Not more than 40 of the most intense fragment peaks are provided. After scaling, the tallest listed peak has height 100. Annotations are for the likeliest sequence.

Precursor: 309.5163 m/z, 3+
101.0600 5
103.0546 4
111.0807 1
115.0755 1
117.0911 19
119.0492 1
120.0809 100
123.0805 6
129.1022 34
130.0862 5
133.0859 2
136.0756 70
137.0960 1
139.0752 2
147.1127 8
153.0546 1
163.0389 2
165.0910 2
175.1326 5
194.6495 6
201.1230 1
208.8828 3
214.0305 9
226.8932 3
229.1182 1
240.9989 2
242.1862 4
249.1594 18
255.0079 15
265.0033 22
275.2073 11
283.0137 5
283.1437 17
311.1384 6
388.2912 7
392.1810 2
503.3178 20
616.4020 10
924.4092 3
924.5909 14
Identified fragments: 147.1127 = y1 +K | 275.2073 = y2 +K | 388.2912 = y3 +L | 194.6495 = y3++ | 503.3178 = y4 +D | 616.4020 = y5 +L | 311.1384 = b2 +FY | 129.1022 = y1-H2O | 130.0862 = y1-NH3 | 283.1437 = a2 | 201.1230 = int LD-CO | 229.1182 = int LD | 242.1862 = int LK | 392.1810 = int YLD | 120.0809 = immonium F | 136.0756 = immonium Y
Suggested sequence: FYLDLKK [firm]
Modifications: none
Molecular formula: C46H71N9O11
Share of listed intensity explained: 68%
Cleavages seen: 5 of 6
Taxon: Synechocystis sp.
Order not shown by the fragments: F1-Y2

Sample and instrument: The sample was taken from Synechocystis sp. PCC 6803. Conditions of this sample: strain: PCC 6803 wild type; material: cells; genotype: wild type carrying rhamnose-inducible FLAG-tagged protein plasmid; medium: CD medium, high-density cultivation; time: 24 h after rhamnose induction; extract: anti-FLAG co-immunoprecipitation eluate. The digest was prepared with trypsin. Acquired on Q Exactive HF. The software merged each recognised isotope cluster into one peak at charge 1.